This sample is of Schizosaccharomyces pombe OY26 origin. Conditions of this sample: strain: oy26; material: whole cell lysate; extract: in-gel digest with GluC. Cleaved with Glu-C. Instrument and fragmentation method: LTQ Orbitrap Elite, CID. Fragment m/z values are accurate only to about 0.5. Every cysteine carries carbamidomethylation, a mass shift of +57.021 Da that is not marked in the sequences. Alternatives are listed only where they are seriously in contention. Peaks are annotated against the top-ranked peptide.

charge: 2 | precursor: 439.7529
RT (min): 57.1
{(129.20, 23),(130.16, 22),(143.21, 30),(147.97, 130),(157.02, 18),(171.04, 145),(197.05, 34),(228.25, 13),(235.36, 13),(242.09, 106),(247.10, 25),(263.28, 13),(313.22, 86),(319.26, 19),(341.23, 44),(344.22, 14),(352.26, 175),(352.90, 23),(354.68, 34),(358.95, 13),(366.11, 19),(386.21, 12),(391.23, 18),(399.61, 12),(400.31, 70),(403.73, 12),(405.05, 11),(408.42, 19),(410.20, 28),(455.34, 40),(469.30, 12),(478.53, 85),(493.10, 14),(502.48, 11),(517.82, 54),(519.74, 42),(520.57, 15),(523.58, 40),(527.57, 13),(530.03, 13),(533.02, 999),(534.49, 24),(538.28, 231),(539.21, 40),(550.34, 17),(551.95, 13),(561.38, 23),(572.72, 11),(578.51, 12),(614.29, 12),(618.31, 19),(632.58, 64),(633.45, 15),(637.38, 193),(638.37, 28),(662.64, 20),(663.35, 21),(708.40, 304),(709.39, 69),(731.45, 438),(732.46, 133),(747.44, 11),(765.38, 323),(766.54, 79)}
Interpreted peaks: 147.97 y1; 247.10 y2; 410.20 y3; 538.28 y4; 637.38 y5; 708.40 y6; 354.68 y6(2+); 765.38 y7; 171.04 b2; 242.09 b3; 341.23 b4; 731.45 b7; 143.21 a2; 313.22 a4; 539.21 y4 isotope; 638.37 y5 isotope; 709.39 y6 isotope; 732.46 b7 isotope; 766.54 y7 isotope
Top hit: LGAVKYVE
Assignment confidence: 99%
Alternative assignments: n/a
Modified residues: none | Precursor error: +0.4 ppm | Intensity explained: 53% | Protein: Cell division control protein 42 homolog (cdc42, Q01112) | Residues: 149-156 | Protein's organism: Schizosaccharomyces pombe | Order not fixed by the main ion series: none